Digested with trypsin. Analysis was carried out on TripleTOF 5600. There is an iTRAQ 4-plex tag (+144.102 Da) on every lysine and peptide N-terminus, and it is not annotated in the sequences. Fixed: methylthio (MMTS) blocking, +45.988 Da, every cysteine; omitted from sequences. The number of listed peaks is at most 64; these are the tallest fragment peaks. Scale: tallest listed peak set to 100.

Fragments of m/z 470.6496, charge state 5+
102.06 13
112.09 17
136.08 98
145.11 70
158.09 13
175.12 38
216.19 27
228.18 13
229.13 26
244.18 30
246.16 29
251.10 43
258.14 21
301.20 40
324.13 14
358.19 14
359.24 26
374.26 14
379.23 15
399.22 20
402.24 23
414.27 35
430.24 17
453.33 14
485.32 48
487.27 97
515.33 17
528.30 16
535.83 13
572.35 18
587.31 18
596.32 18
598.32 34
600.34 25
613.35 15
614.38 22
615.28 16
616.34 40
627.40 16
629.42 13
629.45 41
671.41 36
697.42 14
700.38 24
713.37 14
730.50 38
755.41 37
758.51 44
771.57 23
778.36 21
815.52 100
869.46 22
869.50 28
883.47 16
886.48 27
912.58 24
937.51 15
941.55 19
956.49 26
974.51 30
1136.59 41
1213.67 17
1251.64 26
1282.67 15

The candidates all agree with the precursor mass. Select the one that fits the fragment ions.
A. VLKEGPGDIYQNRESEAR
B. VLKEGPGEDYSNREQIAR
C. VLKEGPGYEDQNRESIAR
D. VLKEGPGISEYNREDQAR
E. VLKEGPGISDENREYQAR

VLKEGPGEDYSNREQIAR (B). b and y ions matched to peaks: 7 for A, 13 for B, 9 for C, 7 for D and 7 for E.

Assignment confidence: almost certain
Peak assignments:
ion	m/z
y1	175.12
y2	246.16
y3	359.24
y5	616.34
y7	886.48
y8(2+)	487.27
y9	1136.59
b1	244.18
b3	629.45
b4	758.51
b5	815.52
b6	912.58
b9	1213.67
y1-NH3	158.09
y2-NH3	229.13
y5-H2O	598.32
y6-NH3	755.41
y7-NH3	869.46
y8-NH3	956.49
a1	216.19
int YS	251.10
int SNR	358.19
R-NH3 immonium	112.09
Y immonium	136.08
whole tag	145.11